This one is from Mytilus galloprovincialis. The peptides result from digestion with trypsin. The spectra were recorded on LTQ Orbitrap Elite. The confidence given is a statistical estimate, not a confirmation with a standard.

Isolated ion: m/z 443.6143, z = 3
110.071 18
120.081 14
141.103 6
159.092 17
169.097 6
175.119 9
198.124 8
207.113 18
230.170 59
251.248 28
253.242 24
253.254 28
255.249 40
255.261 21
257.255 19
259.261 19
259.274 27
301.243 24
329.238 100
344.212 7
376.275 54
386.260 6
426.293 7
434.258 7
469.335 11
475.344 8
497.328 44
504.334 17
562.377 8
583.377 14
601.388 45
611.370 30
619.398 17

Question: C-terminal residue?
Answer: It is lysine (K).

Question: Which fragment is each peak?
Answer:
376.275 y1
475.344 y2
562.377 y3
619.398 y4
329.238 b1
426.293 b2
497.328 b3
611.370 b4
601.388 y4-H2O
301.243 a1
469.335 a3
583.377 a4
141.103 internal PA-CO
169.097 internal PA
230.170 cleaved tag

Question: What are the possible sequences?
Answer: [TMT6plex]-VPANVGSVK[TMT6plex], very high

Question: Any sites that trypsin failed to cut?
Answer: Zero missed sites.

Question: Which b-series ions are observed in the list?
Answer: b1, b2, b3 and b4.

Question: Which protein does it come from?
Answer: Granulins domain-containing protein (MGAL_10B073416, A0A8B6EV71), residues 510 to 518; it is shared, with other genes numbering 3.

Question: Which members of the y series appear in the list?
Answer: y1, y2, y3 and y4.